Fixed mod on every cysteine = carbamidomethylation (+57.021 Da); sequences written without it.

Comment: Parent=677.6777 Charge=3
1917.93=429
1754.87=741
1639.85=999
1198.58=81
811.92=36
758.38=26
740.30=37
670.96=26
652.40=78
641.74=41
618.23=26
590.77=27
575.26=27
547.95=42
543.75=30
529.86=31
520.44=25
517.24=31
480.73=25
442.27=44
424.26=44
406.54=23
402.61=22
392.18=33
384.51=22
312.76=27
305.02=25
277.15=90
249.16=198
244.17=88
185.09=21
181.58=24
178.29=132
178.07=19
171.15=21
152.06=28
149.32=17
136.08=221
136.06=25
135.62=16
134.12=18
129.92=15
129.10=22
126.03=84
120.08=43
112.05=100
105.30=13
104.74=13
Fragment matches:
| m/z | ion |
|---|---|
| 244.17 | y2 +PK |
| 442.27 | y4 +PT |
| 652.40 | y6 +PI |
| 1639.85 | y14 |
| 1754.87 | y15 +D |
| 1917.93 | y16 +Y |
| 277.15 | b2 +IY |
| 392.18 | b3 +D |
| 129.10 | y1-H2O |
| 424.26 | y4-H2O |
| 249.16 | a2 |
| 136.08 | imm(Y) |
Candidate sequences:
  IYDPNNDRYEVPIPTPK (confidence 0.90)
Mods: none
Elemental formula: C92H139N23O29
Calculated monoisotopic mass: 2030.0109 Da
Mass error: +0.2 ppm
Matched intensity: 71%
Bond coverage: 6 of 16
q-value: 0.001
Neutral mass: 2030.011 Da
Order not fixed by the main ion series: P4-V11, P12-I13, P14-T15, P16-K17

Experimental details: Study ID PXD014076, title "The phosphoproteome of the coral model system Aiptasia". Species: Exaiptasia diaphana. Sample details: material: whole anemones; extract: TiO2 phosphopeptide enrichment after high pH fractionation. Protease: trypsin. Multiply charged fragments may be listed at their singly charged m/z, since the data were charge-deconvoluted.